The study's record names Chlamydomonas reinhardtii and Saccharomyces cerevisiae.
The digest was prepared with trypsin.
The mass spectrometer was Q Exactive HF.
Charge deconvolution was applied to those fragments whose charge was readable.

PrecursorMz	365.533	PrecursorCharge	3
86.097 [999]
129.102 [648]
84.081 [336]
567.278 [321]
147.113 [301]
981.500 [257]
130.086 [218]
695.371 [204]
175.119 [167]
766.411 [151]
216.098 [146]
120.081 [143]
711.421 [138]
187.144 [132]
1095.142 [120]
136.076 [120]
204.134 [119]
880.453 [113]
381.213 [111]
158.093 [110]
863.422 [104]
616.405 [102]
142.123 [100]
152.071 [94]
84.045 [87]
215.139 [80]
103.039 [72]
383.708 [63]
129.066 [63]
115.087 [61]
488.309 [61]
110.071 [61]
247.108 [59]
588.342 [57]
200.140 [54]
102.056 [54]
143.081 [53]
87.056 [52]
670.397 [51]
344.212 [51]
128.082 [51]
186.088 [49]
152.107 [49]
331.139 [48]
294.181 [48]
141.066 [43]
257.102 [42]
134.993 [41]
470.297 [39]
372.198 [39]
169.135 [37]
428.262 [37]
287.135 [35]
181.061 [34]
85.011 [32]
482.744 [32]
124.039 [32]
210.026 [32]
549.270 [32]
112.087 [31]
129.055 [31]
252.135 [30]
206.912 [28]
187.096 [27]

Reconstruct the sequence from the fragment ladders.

Charge 3+ and m/z 365.533 put the neutral mass of the precursor at 1093.577 Da.

y series (read from the C-terminus; start 19.018, water plus a proton):
y1 147.113: +128.095 = K
y2 294.181: +147.068 = F
y3 381.213: +87.032 = S
y? 567.278: +186.065 = a gap that fits W, or A + D, or E + G (order open)
y? 695.371: +128.093 = K
y? 766.411: +71.040 = A
y? 880.453: +114.042 = N
y? 981.500: +101.047 = T
What remains between the final y ion and the whole peptide (MH+)? 113.08 = L/I

Putting the steps together: LTNAK<186.065>SFK. This is not a full sequence. I and L are not distinguished.

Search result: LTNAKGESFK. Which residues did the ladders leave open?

Gap 186.065 -> GE (186.064)
The whole peptide comes to 1093.577 Da, against 1093.577 measured.

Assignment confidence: 99%
Identified fragments:
m/z 86.097: immonium L/I
m/z 129.102: y1-H2O
m/z 84.081: immonium K-NH3
m/z 567.278: y5
m/z 147.113: y1
m/z 981.500: y9
m/z 130.086: y1-NH3
m/z 695.371: y6
m/z 766.411: y7
m/z 216.098: internal TN
m/z 120.081: immonium F
m/z 187.144: a2
m/z 880.453: y8
m/z 381.213: y3
m/z 158.093: internal NA-CO
m/z 863.422: y8-NH3
m/z 84.045: immonium E-H2O
m/z 215.139: b2
m/z 383.708: y7++
m/z 200.140: internal AK
m/z 102.056: immonium E
m/z 87.056: immonium N
m/z 186.088: internal NA
m/z 294.181: y2
m/z 287.135: internal TNA
m/z 482.744: y9-NH3++
m/z 549.270: y5-H2O